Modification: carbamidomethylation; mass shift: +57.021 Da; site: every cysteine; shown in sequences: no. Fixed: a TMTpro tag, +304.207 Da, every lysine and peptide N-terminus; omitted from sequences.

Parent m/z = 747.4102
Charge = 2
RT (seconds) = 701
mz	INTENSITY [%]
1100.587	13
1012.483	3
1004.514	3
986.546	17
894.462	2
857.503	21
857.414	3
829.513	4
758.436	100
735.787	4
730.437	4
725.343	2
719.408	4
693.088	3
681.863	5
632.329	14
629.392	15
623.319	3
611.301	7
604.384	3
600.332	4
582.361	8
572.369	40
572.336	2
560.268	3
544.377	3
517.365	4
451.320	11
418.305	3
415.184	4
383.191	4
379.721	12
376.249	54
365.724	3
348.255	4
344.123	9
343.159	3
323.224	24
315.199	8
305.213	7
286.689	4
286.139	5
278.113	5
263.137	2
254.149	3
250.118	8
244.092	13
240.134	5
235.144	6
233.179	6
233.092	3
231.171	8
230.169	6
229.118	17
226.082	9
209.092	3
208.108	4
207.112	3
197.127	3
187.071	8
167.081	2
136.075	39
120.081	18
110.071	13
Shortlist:
* APVGEVENYVI 99%
Formula: C62[13C]7H109N13[15N]2O21; Error: -2.6 ppm; Explained intensity: 67%; Bond coverage: 8 of 10; Source protein: Tenascin-R (TNR, Q92752); Residues: 975-985; Organism: Homo sapiens
Peak assignments:
136.075 Y immonium
187.071 internal-GE
197.127 internal-PV
226.082 internal-EN-H2O
229.118 internal-EV
231.171 y2+
235.144 internal-YV-CO
244.092 internal-EN
250.118 internal-NY-CO
254.149 internal-PVG
263.137 internal-YV
278.113 internal-NY
286.139 internal-VGE
305.213 whole tag
343.159 internal-VEN
348.255 a1+
376.249 b1+
383.191 internal-PVGE
415.184 internal-GEVE
544.377 a3+
572.369 b3+
611.301 internal-PVGEVE
629.392 b4+
730.437 a5+
758.436 b5+
829.513 a6+
857.503 b6+
986.546 b7+
1100.587 b8+

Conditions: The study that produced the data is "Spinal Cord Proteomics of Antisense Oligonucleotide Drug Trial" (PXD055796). The sample was sourced from Homo sapiens. Sample details: run type: fraction series; material: spinal cord tissue; extract: high-pH reversed-phase peptide fraction; fraction: 55. Cleavage enzyme: trypsin. MS2 spectra: HCD, acquired on Orbitrap Astral.